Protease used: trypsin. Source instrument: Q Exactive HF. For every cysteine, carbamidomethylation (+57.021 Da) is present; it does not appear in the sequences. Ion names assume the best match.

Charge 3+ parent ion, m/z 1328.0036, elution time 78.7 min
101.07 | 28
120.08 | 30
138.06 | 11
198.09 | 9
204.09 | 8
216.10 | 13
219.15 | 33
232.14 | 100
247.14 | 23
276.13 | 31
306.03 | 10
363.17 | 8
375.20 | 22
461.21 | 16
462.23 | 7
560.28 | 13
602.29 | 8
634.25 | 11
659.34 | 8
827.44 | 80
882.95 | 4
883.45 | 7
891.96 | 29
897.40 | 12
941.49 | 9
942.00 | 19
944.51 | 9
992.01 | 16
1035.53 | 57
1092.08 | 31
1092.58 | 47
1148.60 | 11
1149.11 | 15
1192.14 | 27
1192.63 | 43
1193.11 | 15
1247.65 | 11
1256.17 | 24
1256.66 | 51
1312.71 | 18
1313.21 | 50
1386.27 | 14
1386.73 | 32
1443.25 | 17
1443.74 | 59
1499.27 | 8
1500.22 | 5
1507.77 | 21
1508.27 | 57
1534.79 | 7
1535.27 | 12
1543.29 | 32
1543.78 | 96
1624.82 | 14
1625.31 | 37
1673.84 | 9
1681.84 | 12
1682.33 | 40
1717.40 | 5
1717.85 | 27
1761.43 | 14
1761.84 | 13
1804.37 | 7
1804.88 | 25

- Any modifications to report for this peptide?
  No reportable modification.

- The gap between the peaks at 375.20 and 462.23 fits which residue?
  A difference of 87.03 is observed; it matches serine (S), residue mass 87.03.

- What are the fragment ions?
  Q immonium 101.07; F immonium 120.08; int QS-H2O 198.09; int QS 216.10; a2 219.15; y2 232.14; b2 247.14; int FQ 276.13; int FQS 363.17; b3 375.20; y5 461.21; b4 462.23; y6 560.28; b6-H2O 602.29; y7 659.34; y16(2+) 827.44; y17-H2O(2+) 882.95; y17-NH3(2+) 883.45; y17(2+) 891.96; b8 897.40; y18(2+) 941.49; y10 944.51; y19(2+) 992.01; y20(2+) 1035.53; y21(2+) 1092.08; y21(2+) isotope 1092.58; y22(2+) 1148.60; y23(2+) 1192.14; y24-NH3(2+) 1247.65; y24(2+) 1256.17; y24(2+) isotope 1256.66; y25(2+) 1312.71; y25(2+) isotope 1313.21; y27(2+) 1443.25; y28-NH3(2+) 1499.27; y28(2+) 1507.77; y28(2+) isotope 1508.27; y29-NH3(2+) 1534.79; y29(2+) 1543.29; y29(2+) isotope 1543.78; y30(2+) 1624.82; y30(2+) isotope 1625.31; y31(2+) 1681.84; y31(2+) isotope 1682.33; y32(2+) 1717.40; b32(2+) 1761.43

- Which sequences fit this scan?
  VFQSSANYAENFIQSIISTVEPAQRQEATLVVGGDGR, 99%

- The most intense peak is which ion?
  The signal at m/z 232.14 is annotated y2: the last 2 residues (GR), charge 1+.

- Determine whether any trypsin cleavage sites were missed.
  n = 1; after R25.

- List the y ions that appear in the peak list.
  y2, y5, y6, y7, y10, y16, y17, y18, y19, y20, y21, y22, y23, y24, y25, y27, y28, y29, y30, y31 and y32.

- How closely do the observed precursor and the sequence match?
  The theoretical value, m/z 1328.0029, yields a relative error of +0.5 ppm.